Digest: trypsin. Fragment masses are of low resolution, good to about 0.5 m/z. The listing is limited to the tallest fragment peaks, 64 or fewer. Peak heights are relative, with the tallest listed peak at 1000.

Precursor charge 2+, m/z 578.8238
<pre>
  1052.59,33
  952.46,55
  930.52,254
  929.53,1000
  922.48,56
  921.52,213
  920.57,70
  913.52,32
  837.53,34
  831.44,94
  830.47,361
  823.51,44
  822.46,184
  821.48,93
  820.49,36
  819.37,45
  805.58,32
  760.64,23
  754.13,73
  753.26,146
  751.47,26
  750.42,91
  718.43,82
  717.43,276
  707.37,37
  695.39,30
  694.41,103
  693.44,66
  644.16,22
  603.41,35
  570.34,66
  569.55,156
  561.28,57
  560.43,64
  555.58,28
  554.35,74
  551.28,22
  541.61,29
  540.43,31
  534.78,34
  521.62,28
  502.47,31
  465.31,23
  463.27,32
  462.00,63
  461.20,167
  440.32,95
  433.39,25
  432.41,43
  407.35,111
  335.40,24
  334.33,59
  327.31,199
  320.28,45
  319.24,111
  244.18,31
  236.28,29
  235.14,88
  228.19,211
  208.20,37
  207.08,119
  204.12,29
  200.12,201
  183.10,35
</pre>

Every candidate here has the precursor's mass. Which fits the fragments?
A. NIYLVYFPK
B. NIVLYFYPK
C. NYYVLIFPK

Answer: B
b and y ions matched: 9 for A, 14 for B and 5 for C.

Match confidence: 99%
Identified fragments:
200.12 a2+
228.19 b2+
244.18 y2+
327.31 b3+
407.35 y3+
440.32 b4+
465.31 y7++
554.35 y4+
603.41 b5+
717.43 y5+
718.43 y5+ iso1
750.42 b6+
751.47 b6+ iso1
830.47 y6+
831.44 y6+ iso1
913.52 b7+
929.53 y7+
930.52 y7+ iso1